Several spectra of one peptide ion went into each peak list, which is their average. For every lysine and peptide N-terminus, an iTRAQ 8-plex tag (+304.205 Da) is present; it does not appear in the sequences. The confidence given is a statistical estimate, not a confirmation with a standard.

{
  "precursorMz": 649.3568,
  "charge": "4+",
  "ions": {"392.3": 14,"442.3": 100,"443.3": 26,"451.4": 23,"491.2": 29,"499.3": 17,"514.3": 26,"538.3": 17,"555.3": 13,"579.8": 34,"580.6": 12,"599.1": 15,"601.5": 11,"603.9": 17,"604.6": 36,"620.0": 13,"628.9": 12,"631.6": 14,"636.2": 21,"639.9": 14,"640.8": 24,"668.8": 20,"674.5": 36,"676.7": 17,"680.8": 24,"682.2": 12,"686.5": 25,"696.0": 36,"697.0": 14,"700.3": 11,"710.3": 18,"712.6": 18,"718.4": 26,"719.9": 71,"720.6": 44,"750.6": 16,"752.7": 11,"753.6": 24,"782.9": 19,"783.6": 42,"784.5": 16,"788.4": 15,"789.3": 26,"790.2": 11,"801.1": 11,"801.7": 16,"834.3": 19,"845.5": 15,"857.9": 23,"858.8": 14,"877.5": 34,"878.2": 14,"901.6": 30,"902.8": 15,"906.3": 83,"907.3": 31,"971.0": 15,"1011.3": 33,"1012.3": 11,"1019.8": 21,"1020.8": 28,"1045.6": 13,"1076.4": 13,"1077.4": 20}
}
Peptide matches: {"SVYEPLQ(+0.98)TGLIAIDSM(+15.99)IPIGR": "firm, 99%"}
Modifications: deamidation on Q7 and oxidation on M16 | Backbone bonds with an ion: 10 of 20
Explained peaks: b1 (392.3); y4 (442.3); y4 isotope (443.3); b2 (491.2); y5 (555.3); y11 2+ (601.5); y13 2+ (686.5); b4 (783.6); b4 isotope (784.5); y7 or b12 2+ (789.3); y15 2+ (801.7); y16 2+ (857.9); y17 2+ (906.3); y18 2+ (971.0); b16 2+ (1020.8)

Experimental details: The sample material stems from Arabidopsis thaliana. The method of fragmentation was CID. Low-resolution MS/MS; allow 0.5 m/z on fragment masses.